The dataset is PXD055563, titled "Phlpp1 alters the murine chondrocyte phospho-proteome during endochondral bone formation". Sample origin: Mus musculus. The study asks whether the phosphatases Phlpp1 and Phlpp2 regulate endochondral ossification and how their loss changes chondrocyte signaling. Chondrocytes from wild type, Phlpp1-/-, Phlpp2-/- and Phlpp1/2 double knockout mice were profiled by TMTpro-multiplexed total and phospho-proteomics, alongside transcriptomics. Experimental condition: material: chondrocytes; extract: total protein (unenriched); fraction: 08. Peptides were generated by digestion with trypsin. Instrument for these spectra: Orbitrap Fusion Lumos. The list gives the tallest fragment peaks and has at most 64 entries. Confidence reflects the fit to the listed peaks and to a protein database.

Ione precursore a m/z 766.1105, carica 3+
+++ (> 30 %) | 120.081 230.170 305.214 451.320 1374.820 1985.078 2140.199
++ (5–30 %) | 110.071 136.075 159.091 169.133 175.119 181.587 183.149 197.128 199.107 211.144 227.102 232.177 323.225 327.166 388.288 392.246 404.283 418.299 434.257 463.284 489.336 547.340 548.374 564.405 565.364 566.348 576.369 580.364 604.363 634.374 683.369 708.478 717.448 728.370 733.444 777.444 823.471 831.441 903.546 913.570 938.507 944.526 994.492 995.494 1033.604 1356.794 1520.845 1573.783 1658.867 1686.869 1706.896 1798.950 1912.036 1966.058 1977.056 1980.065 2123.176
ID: unassigned
Observed mass: 2295.310 Da